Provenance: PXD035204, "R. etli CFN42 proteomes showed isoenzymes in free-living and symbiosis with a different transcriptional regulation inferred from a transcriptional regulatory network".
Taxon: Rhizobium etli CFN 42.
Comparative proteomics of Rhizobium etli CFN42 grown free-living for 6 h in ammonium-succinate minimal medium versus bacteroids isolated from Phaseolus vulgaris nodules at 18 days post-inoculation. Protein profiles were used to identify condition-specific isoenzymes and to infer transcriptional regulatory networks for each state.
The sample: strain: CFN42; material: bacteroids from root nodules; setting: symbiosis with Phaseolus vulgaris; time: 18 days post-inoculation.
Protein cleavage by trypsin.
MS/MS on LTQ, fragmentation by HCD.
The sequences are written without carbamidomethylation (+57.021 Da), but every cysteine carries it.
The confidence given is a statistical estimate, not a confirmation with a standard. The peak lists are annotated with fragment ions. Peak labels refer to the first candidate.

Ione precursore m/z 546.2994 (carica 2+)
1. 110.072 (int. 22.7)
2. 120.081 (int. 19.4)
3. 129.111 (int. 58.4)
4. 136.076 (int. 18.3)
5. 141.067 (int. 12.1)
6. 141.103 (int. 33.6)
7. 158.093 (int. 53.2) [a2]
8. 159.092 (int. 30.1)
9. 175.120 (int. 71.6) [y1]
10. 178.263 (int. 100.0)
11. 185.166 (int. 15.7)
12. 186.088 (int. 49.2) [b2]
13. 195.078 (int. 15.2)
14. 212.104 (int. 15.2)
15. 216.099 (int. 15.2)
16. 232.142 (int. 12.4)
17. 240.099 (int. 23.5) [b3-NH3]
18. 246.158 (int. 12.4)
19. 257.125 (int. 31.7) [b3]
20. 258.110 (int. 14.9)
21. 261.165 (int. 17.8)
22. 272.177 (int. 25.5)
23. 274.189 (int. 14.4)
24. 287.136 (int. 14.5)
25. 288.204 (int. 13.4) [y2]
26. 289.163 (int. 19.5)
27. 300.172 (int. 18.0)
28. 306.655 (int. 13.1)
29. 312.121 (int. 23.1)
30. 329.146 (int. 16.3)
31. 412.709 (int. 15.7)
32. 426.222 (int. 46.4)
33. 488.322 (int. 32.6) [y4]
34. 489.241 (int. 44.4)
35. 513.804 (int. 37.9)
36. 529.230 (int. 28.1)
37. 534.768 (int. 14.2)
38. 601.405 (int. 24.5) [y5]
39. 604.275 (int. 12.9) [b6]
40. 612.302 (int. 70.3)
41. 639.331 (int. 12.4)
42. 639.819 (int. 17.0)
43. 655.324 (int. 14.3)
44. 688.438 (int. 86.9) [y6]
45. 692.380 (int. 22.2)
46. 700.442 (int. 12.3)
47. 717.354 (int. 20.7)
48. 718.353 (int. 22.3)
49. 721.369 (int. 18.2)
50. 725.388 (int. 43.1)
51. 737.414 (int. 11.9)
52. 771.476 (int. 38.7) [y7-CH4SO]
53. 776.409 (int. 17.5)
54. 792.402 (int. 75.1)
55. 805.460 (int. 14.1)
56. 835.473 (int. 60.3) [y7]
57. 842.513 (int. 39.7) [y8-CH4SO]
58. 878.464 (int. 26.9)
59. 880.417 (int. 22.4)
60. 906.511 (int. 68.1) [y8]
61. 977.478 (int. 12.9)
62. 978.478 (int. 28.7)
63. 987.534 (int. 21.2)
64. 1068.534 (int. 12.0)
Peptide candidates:
1. NAAM(ox)SLSLLR (prob. 0.99)
Modifications: oxidation on M4
Formula: C45H82N14O15S
Precursor error: +3.4 ppm
Matched intensity: 33%
Backbone bonds with an ion: 7 of 9
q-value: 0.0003
From protein: RNA 2',3'-cyclic phosphodiesterase (ligT, Q2K3A5)
Location: 13-22